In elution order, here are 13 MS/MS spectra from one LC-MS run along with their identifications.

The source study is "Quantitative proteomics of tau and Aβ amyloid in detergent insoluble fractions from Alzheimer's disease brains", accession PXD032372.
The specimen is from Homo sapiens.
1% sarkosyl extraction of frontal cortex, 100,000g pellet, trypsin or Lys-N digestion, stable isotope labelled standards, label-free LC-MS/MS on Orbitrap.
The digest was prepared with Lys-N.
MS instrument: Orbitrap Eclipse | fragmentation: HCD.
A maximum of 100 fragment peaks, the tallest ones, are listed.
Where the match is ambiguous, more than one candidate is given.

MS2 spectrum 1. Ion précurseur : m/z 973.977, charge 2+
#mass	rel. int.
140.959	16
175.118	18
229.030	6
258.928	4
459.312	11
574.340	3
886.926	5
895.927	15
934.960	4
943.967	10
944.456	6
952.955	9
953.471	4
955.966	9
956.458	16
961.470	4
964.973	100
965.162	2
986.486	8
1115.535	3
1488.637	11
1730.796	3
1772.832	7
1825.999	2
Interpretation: KKAEEERDEEEDKRR
ID confidence: 90%
Formula: C77H131N27O32
Assigned peaks:
175.118: y1
459.312: y3
574.340: y4
886.926: b14++
961.470: y7
964.973: parent-H2O++
986.486: b8
1115.535: b9
1488.637: b12
1772.832: b14

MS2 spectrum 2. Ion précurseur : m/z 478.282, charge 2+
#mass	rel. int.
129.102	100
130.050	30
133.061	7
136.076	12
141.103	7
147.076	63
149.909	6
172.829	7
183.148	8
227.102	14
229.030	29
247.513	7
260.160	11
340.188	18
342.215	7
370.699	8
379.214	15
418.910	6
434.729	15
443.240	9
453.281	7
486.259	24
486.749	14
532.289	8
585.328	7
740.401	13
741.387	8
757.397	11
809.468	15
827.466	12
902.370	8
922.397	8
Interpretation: KNKVPELQ
ID confidence: 99%
Formula: C42H74N12O13
Assigned peaks:
130.050: y1-NH3
147.076: y1
260.160: y2
340.188: b6-NH3++
342.215: int(NKV)
453.281: b4-NH3
486.259: y4
585.328: y5
827.466: y7

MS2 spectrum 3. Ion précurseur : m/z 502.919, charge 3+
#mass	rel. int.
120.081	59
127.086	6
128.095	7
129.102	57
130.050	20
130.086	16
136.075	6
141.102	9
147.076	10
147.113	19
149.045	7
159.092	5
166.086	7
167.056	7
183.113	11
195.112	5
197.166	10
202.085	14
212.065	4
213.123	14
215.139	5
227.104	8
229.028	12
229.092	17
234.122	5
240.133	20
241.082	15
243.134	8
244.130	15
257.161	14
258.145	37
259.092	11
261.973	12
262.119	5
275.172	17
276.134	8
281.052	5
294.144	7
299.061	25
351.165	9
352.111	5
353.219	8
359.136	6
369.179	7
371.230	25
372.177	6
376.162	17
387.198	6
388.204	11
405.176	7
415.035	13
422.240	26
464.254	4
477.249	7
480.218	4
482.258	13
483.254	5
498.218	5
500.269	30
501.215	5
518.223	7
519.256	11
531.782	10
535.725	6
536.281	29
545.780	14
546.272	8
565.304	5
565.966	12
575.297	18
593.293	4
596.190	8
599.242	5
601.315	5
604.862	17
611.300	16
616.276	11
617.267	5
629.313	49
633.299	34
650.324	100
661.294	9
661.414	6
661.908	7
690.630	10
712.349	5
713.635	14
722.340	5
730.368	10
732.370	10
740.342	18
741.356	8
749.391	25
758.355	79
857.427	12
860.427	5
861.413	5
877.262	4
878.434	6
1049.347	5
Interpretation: KELEEEVNNFQK
ID confidence: 98%
Formula: C65H103N17O24
Assigned peaks:
120.081: imm F
129.102: y1-H2O
130.086: y1-NH3
147.113: y1
215.139: int(EL-CO)
229.092: int(NN)
234.122: int(NF-CO)
240.133: b2-H2O
241.082: int(EE-H2O)
243.134: int(EL)
257.161: y2-H2O
258.145: b2
259.092: int(EE)
262.119: int(NF)
275.172: y2
276.134: int(FQ)
353.219: b3-H2O
371.230: b3
372.177: int(ELE)
376.162: int(NNF)
422.240: y3
482.258: b4-H2O
500.269: b4
501.215: int(ELEE)
519.256: y4-NH3
536.281: y4
601.315: a5
611.300: b5-H2O
629.313: b5
633.299: y5-NH3
650.324: y5
732.370: y6-NH3
740.342: b6-H2O
749.391: y6
758.355: b6
857.427: b7
860.427: y7-H2O
861.413: y7-NH3
878.434: y7

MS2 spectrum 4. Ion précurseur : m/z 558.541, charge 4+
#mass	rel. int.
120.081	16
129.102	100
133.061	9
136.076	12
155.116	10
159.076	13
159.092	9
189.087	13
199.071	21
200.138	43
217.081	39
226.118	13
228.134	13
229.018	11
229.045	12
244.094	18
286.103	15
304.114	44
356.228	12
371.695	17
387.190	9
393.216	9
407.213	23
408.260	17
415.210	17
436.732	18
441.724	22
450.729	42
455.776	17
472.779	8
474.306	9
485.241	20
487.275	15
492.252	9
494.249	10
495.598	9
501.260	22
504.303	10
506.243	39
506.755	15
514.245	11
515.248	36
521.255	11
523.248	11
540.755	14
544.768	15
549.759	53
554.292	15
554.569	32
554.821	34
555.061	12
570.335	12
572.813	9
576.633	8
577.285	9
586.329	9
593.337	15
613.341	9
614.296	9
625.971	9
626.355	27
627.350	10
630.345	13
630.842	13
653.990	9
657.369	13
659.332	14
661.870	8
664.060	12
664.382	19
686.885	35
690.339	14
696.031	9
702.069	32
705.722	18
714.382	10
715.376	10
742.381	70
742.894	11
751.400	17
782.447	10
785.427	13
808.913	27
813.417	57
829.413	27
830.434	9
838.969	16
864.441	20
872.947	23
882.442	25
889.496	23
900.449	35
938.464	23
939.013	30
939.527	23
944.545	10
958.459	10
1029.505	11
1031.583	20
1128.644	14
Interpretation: KQVMQDELDRKEEQVLRS
ID confidence: 90%
Formula: C92H159N29O33S
Assigned peaks:
120.081: b2-H2O++
356.228: b3
415.210: b10+++
474.306: y4
487.275: b4
554.292: parent-NH3++++
625.971: y15+++
630.345: y10++
630.842: y10++ isotope
686.885: y11++
714.382: y6-NH3
742.894: y12-NH3++
751.400: y12++
808.913: y13++
864.441: y14-NH3++
872.947: y14++
938.464: y15++

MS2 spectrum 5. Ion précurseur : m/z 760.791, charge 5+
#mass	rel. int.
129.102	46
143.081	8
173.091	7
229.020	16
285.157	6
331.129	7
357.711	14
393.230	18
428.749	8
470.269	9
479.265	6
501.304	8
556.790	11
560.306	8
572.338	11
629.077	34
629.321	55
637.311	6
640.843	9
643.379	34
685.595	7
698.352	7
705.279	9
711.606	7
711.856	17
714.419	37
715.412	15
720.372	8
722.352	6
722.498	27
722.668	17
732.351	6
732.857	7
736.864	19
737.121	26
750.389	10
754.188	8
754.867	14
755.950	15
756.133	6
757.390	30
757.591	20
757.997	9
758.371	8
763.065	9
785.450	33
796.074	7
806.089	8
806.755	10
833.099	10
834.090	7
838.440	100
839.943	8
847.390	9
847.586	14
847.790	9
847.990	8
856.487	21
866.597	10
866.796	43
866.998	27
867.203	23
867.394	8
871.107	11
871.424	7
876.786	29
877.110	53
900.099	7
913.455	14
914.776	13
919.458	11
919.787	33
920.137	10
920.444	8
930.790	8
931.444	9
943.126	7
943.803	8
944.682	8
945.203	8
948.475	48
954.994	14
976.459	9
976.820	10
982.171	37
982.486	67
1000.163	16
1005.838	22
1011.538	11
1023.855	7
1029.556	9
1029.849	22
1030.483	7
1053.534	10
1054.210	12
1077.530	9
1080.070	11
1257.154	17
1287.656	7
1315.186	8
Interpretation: KVTTAAAAAATSQDPEQHLTELREPAPGTNQRQPSK
ID confidence: 99%
Formula: C159H263N51O57
Assigned peaks:
129.102: y1-H2O
285.157: int(AAAA)
357.711: b8++
393.230: b9++
428.749: b10++
470.269: b11-H2O++
479.265: b11++
501.304: b5
556.790: y10++
560.306: y15+++
572.338: b6
640.843: y12++
643.379: b7
714.419: b8
720.372: y19+++
757.390: b16++
763.065: y20+++
785.450: b9
806.089: y21+++
838.440: y22+++
839.943: y15++
856.487: b10
876.786: y23+++
919.458: y24+++
919.787: y24+++ isotope
948.475: y25+++
954.994: y17++
982.171: y26+++
1005.838: y27+++
1011.538: y18++
1080.070: y19++
1257.154: y22++
1287.656: b14

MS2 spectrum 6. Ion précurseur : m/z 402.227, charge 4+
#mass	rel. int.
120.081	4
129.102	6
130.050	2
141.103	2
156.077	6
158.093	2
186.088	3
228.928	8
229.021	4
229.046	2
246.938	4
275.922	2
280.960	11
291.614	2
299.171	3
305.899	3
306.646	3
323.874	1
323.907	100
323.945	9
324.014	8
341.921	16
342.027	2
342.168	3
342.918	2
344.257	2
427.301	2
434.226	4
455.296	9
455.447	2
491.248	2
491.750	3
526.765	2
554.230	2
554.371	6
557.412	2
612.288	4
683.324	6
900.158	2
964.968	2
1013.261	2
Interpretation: KVVAGVANALAHRYH
ID confidence: 90%
Formula: C72H116N24O18
Assigned peaks:
156.077: y1
306.646: y4++
342.168: y5++
427.301: a5
434.226: y7++
455.296: b5
491.248: y8++
491.750: y8++ isotope
526.765: y9++
554.371: b6
612.288: y4
683.324: y5

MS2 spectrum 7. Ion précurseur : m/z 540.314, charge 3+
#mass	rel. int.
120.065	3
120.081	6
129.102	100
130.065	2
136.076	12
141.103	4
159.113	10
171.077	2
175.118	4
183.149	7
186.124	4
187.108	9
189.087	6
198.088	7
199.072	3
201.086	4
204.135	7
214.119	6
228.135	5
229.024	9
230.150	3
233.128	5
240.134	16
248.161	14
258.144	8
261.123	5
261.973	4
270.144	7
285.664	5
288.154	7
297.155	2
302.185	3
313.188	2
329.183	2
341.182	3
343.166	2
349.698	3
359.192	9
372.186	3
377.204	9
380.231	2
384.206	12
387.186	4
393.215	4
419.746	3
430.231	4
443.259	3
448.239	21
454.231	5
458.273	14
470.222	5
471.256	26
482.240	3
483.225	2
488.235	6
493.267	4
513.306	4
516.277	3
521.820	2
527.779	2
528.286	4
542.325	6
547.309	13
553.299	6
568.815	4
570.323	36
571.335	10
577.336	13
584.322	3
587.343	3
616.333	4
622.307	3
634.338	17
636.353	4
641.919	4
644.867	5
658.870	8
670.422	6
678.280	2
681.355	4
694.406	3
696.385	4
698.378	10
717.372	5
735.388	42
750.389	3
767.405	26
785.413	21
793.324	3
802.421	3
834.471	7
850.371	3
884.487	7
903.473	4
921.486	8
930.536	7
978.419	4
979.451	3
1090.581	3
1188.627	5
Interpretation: KVNVSERLVQYVKG
ID confidence: 90%
Formula: C72H123N21O21
Assigned peaks:
136.076: imm Y
186.124: y2-H2O
187.108: y2-NH3
204.135: y2
329.183: b6++
513.306: b9++
568.815: b10-NH3++
577.336: b10++
658.870: b11++
696.385: y12++
Further peaks fit a co-eluting peptide: KENVVQSVTSVAEKT (3+), giving y1 120.065, y2 248.161, b2 258.144, b3 372.186, y3 377.204, y4 448.239, b4 471.256, y5 547.309, b5 570.323, y6 634.338, b6 698.378, y7 735.388, b7 785.413, b8 884.487, y9 921.486

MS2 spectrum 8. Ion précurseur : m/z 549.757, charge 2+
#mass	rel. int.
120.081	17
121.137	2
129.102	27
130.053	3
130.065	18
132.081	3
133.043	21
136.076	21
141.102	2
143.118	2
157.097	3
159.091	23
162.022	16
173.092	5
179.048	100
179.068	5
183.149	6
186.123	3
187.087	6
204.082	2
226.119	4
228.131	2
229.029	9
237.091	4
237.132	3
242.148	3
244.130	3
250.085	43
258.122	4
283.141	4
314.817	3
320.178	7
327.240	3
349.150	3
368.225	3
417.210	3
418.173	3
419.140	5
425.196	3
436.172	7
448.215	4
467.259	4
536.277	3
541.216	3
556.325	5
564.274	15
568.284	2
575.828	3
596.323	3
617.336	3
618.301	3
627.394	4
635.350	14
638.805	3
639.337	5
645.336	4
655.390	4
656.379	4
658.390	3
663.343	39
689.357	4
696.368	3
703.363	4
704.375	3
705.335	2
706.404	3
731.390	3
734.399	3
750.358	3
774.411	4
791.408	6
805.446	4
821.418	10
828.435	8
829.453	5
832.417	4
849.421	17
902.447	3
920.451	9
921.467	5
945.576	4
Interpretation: KSSGGFVWAC[Carbamidomethyl]
ID confidence: 99%
Formula: C49H71N13O14S
Assigned peaks:
120.081: imm F
133.043: imm C(cam)
159.091: imm W
179.048: y1
250.085: y2
258.122: int(WA)
349.150: int(SGGF)
417.210: b5
536.277: a6
564.274: b6
635.350: a7
645.336: b7-H2O
663.343: b7
849.421: b8
902.447: b9-H2O
920.451: b9

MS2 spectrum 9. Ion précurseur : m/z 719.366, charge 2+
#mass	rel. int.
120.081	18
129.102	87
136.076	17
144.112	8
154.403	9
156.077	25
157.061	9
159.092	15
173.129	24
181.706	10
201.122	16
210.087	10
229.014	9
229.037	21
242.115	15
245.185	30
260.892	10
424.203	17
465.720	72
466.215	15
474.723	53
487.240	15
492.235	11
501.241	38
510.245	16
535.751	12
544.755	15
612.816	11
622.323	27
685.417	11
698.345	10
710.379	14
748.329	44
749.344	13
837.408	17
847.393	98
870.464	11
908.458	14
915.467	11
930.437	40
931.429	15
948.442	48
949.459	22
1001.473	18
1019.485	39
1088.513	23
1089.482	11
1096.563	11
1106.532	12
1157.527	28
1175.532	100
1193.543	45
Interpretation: KGVSC[Carbamidomethyl]SEVTASSLI
ID confidence: 90%
Formula: C59H104N16O23S
Assigned peaks:
173.129: int(VT-CO)
201.122: int(VT)
245.185: y2
424.203: b8++
465.720: b9-H2O++
466.215: b9-NH3++
474.723: b9++
501.241: b10-H2O++
510.245: b10++
544.755: b11-H2O++
748.329: b7
847.393: b8
930.437: b9-H2O
931.429: b9-NH3
948.442: b9
1001.473: b10-H2O
1019.485: b10
1088.513: b11-H2O
1089.482: b11-NH3
1106.532: b11
1175.532: b12-H2O
1193.543: b12

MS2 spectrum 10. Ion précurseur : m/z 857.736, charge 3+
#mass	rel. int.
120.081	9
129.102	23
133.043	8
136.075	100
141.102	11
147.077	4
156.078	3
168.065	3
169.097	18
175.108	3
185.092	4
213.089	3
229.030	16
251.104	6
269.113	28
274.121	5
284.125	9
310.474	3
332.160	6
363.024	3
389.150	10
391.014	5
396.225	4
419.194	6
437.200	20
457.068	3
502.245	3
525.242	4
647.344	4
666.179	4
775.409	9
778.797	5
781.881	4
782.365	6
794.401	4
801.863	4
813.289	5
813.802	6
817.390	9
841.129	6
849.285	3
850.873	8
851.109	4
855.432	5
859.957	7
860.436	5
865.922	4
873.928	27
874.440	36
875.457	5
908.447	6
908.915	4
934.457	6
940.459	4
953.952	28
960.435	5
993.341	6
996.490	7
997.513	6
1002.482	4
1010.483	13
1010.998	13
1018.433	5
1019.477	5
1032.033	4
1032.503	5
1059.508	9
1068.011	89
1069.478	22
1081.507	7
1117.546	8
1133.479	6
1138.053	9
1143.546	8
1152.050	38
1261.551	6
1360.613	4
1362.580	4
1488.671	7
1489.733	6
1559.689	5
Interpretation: KLGNYAGAVQDC[Carbamidomethyl]ERAIC[Carbamidomethyl]IDPAYS
ID confidence: 90%
Formula: C109H171N31O37S2
Assigned peaks:
133.043: imm C(cam)
136.075: imm Y
141.102: b3-H2O++
169.097: int(PA)
185.092: int(DP-CO)
213.089: int(DP)
251.104: y2-H2O
269.113: y2
274.121: int(IC[Carbamidomethyl])
284.125: int(DPA)
332.160: int(PAY)
389.150: int(C[Carbamidomethyl]ID)
396.225: b4-NH3
419.194: y4-H2O
437.200: y4
647.344: b6
775.409: b8
781.881: b14++
817.390: b15++
873.928: b16++
953.952: b17++
1010.483: b18++
1059.508: b19-NH3++
1068.011: b19++
1117.546: b11
1143.546: b21-NH3++
1152.050: b21++

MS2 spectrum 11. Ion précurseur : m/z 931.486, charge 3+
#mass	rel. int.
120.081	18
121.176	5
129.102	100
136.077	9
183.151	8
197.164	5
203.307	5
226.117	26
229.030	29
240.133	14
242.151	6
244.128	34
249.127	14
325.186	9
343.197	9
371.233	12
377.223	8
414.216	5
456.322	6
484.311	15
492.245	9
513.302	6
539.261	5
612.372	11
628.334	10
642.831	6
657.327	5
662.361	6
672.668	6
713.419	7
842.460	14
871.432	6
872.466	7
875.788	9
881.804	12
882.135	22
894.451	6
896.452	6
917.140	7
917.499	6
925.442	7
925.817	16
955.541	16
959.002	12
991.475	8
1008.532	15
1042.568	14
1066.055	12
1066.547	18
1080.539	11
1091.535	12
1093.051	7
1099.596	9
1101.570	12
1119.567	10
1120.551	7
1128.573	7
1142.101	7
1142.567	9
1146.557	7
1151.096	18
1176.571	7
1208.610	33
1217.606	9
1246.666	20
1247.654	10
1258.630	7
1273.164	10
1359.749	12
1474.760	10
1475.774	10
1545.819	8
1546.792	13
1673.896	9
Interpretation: KELLQTELSGFLDAQKDVDAVDKVM
ID confidence: 99%
Formula: C122H202N30O42S
Assigned peaks:
120.081: imm F
240.133: b2-H2O
242.151: int(LQ)
244.128: int(KD)
249.127: y2
325.186: int(LQT-H2O)
343.197: int(LQT)
371.233: b3
377.223: y3
484.311: b4
492.245: y4
612.372: b5
662.361: y6
713.419: b6
842.460: b7
925.817: parent-NH3+++
955.541: b8
959.002: b17++
991.475: y9
1008.532: b18++
1042.568: b9
1066.055: b19++
1093.051: b20-NH3++
1099.596: b10
1101.570: b20++
1119.567: y10
1142.101: b21-H2O++
1142.567: b21-NH3++
1146.557: y21-NH3++
1151.096: b21++
1208.610: b22++
1246.666: b11
1247.654: y11
1359.749: b12
1474.760: b13
1475.774: b13 isotope
1545.819: b14
1546.792: y14
1673.896: b15

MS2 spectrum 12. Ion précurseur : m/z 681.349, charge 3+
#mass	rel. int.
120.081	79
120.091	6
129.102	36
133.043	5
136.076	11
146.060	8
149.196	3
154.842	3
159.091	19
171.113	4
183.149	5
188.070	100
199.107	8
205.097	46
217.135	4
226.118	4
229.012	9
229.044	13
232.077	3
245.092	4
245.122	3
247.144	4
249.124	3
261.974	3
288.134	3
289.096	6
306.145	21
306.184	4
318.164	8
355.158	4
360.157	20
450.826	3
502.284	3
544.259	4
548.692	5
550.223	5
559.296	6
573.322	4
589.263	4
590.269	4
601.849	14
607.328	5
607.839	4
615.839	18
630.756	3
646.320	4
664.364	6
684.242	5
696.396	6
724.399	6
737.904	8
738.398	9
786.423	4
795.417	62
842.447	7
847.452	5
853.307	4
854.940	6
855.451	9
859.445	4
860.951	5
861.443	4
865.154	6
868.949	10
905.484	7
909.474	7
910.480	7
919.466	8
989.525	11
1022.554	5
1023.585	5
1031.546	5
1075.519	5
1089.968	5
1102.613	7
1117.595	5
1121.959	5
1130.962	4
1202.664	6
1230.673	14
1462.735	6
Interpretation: KAC[Carbamidomethyl]QIFVRNLPFDFTW
ID confidence: 99%
Formula: C97H140N24O23S
Assigned peaks:
120.081: imm F
133.043: imm C(cam)
159.091: imm W
205.097: y1
232.077: int(AC[Carbamidomethyl])
247.144: int(FV)
249.124: int(FT)
288.134: y2-H2O
289.096: int(C[Carbamidomethyl]Q)
306.145: y2
360.157: int(PFD)
502.284: b8++
550.223: y4-H2O
559.296: b9++
607.328: b10-NH3++
615.839: b10++
664.364: b11++
737.904: b12++
786.423: b13-H2O++
795.417: b13++
847.452: b7
868.949: b14++
910.480: b15-H2O++
919.466: b15++
1117.595: b9
1230.673: b10

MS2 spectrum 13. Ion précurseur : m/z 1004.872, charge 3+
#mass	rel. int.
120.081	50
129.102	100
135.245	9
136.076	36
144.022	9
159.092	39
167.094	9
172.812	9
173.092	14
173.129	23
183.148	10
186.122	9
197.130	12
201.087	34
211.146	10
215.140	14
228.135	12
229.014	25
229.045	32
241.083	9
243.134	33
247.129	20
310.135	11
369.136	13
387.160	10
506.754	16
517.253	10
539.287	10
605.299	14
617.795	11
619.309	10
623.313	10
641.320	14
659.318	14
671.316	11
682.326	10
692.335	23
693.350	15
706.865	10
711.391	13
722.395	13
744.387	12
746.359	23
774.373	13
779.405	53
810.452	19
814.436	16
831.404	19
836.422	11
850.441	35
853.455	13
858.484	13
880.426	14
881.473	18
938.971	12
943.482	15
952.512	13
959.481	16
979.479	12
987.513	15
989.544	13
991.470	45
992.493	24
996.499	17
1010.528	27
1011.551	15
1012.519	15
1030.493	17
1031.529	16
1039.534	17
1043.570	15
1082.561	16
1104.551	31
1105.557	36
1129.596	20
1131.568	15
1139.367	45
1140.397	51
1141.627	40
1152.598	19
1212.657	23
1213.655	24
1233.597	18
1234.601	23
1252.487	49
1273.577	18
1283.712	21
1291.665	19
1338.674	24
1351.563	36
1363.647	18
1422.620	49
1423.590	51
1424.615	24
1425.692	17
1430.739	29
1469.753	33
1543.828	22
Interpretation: KELDSGLAESVSTLIWAAPRLQSEVAEL
ID confidence: 90%
Formula: C133H218N34O45
Assigned peaks:
159.092: imm W
243.134: y2-H2O
506.754: b10-H2O++
659.318: b13++
706.865: b14-H2O++
814.436: b8
943.482: b9
1030.493: b10
1129.596: b11
1141.627: y10
1212.657: y11
1213.655: y11 isotope
1283.712: y12
1291.665: b24++
1430.739: b14
1469.753: y13
1543.828: b15